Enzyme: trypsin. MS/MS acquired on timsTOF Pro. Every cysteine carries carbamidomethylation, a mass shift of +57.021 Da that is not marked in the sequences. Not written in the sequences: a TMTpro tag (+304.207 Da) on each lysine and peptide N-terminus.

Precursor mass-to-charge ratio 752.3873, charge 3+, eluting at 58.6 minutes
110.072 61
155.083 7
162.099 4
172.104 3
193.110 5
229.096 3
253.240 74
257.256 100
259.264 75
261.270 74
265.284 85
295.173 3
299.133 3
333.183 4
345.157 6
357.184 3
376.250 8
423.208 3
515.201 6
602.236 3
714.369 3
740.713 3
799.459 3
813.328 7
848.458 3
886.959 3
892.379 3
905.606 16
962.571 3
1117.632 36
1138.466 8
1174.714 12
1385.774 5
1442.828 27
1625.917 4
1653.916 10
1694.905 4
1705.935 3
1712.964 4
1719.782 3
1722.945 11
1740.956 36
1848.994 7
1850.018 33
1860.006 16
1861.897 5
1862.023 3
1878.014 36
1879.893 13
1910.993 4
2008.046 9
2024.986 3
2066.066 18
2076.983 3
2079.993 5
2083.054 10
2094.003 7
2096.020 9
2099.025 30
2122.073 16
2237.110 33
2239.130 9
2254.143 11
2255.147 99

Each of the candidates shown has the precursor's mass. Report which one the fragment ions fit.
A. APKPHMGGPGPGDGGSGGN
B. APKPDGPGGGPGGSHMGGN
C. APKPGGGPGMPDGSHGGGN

Option B, APKPDGPGGGPGGSHMGGN. b and y ions matched: 4 for A, 13 for B and 4 for C.

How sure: confident, 99%
Fragment matches:
y5	515.20
y6	602.24
y9	813.33
y14	1138.47
y18	1879.89
b1	376.25
b3	905.61
b6	1174.71
b10	1442.83
b13	1653.92
b14	1740.96
b15	1878.01
b17	2066.07
y18-H2O	1861.90
b14-H2O	1722.95
b15-H2O	1860.01
a13	1625.92
a14	1712.96
a15	1850.02
precursor	2255.15
int(PGGS)	299.13
int(PKPDG)	799.46
imm(H)	110.07